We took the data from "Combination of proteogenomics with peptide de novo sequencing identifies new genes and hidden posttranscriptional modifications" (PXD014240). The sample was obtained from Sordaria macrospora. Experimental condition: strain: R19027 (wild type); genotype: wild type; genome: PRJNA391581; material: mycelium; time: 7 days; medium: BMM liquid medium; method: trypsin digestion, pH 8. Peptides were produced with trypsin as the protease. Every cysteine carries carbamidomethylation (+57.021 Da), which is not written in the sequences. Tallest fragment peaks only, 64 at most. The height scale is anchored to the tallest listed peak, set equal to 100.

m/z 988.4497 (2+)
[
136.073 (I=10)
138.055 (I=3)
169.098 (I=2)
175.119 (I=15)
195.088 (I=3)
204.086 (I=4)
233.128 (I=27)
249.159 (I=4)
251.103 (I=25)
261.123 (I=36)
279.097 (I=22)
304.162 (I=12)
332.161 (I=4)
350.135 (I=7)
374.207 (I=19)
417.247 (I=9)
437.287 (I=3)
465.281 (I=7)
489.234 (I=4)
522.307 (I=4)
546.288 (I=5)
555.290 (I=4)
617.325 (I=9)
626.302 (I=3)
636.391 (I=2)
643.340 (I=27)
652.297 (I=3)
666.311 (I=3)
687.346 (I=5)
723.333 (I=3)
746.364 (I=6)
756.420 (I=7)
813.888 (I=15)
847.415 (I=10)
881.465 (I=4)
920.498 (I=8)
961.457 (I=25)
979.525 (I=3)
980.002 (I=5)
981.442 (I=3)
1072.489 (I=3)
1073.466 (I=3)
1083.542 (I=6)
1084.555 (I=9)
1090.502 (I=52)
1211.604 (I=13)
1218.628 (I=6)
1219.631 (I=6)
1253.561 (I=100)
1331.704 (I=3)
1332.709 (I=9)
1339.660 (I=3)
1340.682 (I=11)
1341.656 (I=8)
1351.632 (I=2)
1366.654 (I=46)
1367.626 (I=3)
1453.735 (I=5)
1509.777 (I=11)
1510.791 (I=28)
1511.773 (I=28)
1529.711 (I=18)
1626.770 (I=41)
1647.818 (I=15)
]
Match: DYAPYLYENTEAELER
Confidence: near certain, 99%
Error: +0.1 ppm | Bonds covered: 14 of 15 | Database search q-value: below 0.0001 | Protein: Uncharacterized protein (SMACR_01859, A0A8S8ZZR0) | Species: Sordaria macrospora | Precursor neutral mass: 1974.885 Da
Assignments:
mz,ion
175.119,y1
304.162,y2
417.247,y3
546.288,y4
617.325,y5
746.364,y6
847.415,y7
961.457,y8
1090.502,y9
1253.561,y10
1366.654,y11
1529.711,y12
1626.770,y13
813.888,y13^2
279.097,b2
350.135,b3
723.333,b6
1072.489,y9-H2O
1073.466,y9-NH3
251.103,a2
169.098,internal-AP
233.128,internal-PY-CO
261.123,internal-PY
332.161,internal-YAP
374.207,internal-PYL
666.311,internal-PYLYE
136.073,immonium Y
Apparently also in the isolation window: LTLHGLQQYYIPLEER [z=2] - b4 465.281, b5 522.307, y5 643.340, y6 756.420